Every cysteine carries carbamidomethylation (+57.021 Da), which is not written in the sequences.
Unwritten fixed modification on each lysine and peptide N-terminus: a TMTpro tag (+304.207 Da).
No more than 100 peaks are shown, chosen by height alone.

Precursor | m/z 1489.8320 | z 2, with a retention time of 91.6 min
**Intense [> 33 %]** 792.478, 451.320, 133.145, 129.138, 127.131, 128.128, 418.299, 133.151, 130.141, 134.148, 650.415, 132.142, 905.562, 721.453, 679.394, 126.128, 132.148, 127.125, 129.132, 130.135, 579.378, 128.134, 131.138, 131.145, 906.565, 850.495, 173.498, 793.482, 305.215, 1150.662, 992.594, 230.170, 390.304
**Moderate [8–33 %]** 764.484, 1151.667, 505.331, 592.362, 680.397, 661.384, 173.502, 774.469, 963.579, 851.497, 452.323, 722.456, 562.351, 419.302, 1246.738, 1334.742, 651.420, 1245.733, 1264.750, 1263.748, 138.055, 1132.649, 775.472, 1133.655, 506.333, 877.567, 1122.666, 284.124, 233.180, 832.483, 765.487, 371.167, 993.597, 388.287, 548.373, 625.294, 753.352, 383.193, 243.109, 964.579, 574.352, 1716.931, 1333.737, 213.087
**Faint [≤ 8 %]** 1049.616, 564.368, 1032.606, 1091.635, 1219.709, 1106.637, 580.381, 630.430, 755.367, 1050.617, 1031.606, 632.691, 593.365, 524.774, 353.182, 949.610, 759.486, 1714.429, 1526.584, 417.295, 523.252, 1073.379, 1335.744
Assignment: LSSSLISGTLPDAVNQQLEAAQK
Reliability: 99%
PTMs: only the fixed ones; Elemental formula: C117[13C]14H222N30[15N]4O43; Calculated mass: 2977.6581 Da; Intensity explained: 90%; Bond coverage: 18 of 22; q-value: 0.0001; Stretches of unproven order: P11-V14, N15-Q16
Fragment assignments:
y1: 451.32
y2: 579.38
y3: 650.42
y4: 721.45
y5: 850.50
y6: 963.58
y7: 1091.64
y9: 1333.74
b1: 418.30
b2: 505.33
b3: 592.36
b4: 679.39
b5: 792.48
b6: 905.56
b7: 992.59
b8: 1049.62
b9: 1150.66
b10: 1263.75
y2-NH3: 562.35
y5-H2O: 832.48
b3-H2O: 574.35
b4-H2O: 661.38
b5-H2O: 774.47
b8-H2O: 1031.61
b9-H2O: 1132.65
b10-H2O: 1245.73
a1: 390.30
a3: 564.37
a5: 764.48
a6: 877.57
a9: 1122.67
internal-PD: 213.09
internal-NQ: 243.11
internal-PDA: 284.12
internal-NQQ: 371.17
internal-PDAV: 383.19
internal-PDAVNQ: 625.29
cleaved tag: 305.22
reporter: 126.13
reporter: 127.13
reporter: 127.13
reporter: 128.13
reporter: 128.13
reporter: 129.13
reporter: 129.14
reporter: 130.14
reporter: 130.14
reporter: 131.14
reporter: 131.15
reporter: 132.14
reporter: 132.15
reporter: 133.15
reporter: 133.15
reporter: 134.15
b1+i: 419.30
y1+i: 452.32
b2+i: 506.33
y2+i: 580.38
b3+i: 593.37
y3+i: 651.42
b4+i: 680.40
y4+i: 722.46
a5+i: 765.49
b5-H2O+i: 775.47
b5+i: 793.48
y5+i: 851.50
b6+i: 906.57
y6+i: 964.58
b7+i: 993.60
b8-H2O+i: 1032.61
b8+i: 1050.62
b9-H2O+i: 1133.66
b9+i: 1151.67
b10-H2O+i: 1246.74
b10+i: 1264.75

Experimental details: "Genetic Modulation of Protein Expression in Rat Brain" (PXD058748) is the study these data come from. Sample from Rattus norvegicus. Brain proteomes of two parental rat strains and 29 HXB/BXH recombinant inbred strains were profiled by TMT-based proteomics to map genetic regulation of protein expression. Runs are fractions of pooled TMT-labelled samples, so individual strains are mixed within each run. The sample: material: whole brain. Digested with trypsin. Instrument = Orbitrap Fusion; fragmentation = HCD.